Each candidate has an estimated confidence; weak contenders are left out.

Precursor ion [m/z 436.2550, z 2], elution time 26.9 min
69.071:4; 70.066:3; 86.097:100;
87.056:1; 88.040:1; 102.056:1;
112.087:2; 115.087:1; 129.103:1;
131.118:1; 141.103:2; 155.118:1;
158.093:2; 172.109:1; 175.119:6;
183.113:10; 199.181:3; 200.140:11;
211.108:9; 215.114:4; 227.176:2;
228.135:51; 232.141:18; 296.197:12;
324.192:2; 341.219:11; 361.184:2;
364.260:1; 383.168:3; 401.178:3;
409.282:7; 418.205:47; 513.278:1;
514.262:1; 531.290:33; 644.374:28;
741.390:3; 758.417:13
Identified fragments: 175.119 [y(1)+], 232.141 [y(2)+], 361.184 [y(3)+], 418.205 [y(4)+], 531.290 [y(5)+], 644.374 [y(6)+], 758.417 [y(7)+], 228.135 [b(2)+], 341.219 [b(3)+], 158.093 [y(1)-NH3+], 215.114 [y(2)-NH3+], 401.178 [y(4)-NH3+], 513.278 [y(5)-H2O+], 514.262 [y(5)-NH3+], 741.390 [y(7)-NH3+], 211.108 [b(2)-NH3+], 324.192 [b(3)-NH3+], 200.140 [a(2)+], 199.181 [internal LL-CO], 227.176 [internal LL], 86.097 [immonium L/I], 87.056 [immonium N], 102.056 [immonium E], 112.087 [immonium R-NH3]
Best candidate: INLLGEGR (prob. 99%)
Elemental formula: C37H66N12O12 | Calculated monoisotopic mass: 870.4923 Da | Precursor mass error: +3.6 ppm | Matched intensity: 88% | Bonds covered: 7 of 7 | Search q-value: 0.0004 | From protein: Adenosylhomocysteinase (ahcY, A0A0S4KQ19) | Position in protein: 330-337 | Protein's organism: Candidatus Nitrospira | Observed mass: 870.495 Da | Residues whose order the peaks leave open: none

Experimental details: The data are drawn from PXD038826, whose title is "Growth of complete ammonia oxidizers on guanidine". The sample material stems from Candidatus Nitrospira inopinata. Cells lysed in urea/thiourea, reduced with DTT, alkylated with iodoacetamide, trypsin digested, desalted on C18 ZipTips; nanoLC-MS on Q Exactive HF, Orbitrap MS 350-1550 m/z at 120,000 resolution. The proteins had been digested by trypsin. Precursors were fragmented using HCD; instrument: Q Exactive HF.